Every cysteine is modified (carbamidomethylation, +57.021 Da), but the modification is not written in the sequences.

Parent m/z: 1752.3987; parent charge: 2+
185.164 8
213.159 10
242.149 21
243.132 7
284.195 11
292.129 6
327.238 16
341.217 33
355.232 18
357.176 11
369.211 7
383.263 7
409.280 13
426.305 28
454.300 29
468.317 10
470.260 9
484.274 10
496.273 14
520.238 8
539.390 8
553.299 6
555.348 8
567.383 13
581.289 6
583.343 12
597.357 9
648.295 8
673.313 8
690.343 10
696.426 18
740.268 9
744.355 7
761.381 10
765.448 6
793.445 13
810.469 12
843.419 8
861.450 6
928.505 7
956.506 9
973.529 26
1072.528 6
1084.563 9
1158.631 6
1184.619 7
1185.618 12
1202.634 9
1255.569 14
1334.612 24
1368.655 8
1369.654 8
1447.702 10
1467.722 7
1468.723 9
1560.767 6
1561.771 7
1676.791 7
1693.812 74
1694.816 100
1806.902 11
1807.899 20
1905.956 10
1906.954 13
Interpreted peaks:
ion	m/z
y14 isotope	1694.816
y14	1693.812
b4	341.217
b5	454.300
a5	426.305
b9	973.529
int. LAG	242.149
y15 isotope	1807.899
int. LAGI	355.232
b7	696.426
y10	1255.569
int. PEGIV	496.273
b6	567.383
b8-NH3	793.445
y16 isotope	1906.954
b11-NH3	1185.618
b8	810.469
y15	1806.902
int. LEN	357.176
b3	284.195
y16	1905.956
b2	213.159
b11	1202.634
b10-NH3	1084.563
b14-NH3	1468.723
b9-NH3	956.506
int. ILEN	470.260
int. PYCGFD	740.268
a2	185.164
int. LENY	520.238
y11 isotope	1369.654
a6	539.390
y11	1368.655
b11-H2O	1184.619
int. LE	243.132
y12	1467.722
int. GIVI	383.263
y14-NH3	1676.791
int. YQ	292.129
Peptide: VLAGILENYQTPEGIVIPEVLRPYCGFDIID, probability 99%
Modified residues: only the fixed ones; Intensity explained: 74%; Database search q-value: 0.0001; Source protein: Serine--tRNA ligase (Fjoh_0847, A5FLP7); Measured neutral mass: 3502.783 Da; Order not shown by the fragments: V1-L2, Q10-T11, P12-I15, P18-E19, R22-D31

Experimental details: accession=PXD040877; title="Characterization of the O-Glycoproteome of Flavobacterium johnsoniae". The material is from Flavobacterium johnsoniae UW101. Conditions of this sample: strain: UW101; material: soluble fraction; extract: SDS-PAGE gel bands, trypsin digest. Peptides were generated by digestion with trypsin. Spectrometer: Orbitrap Fusion Lumos.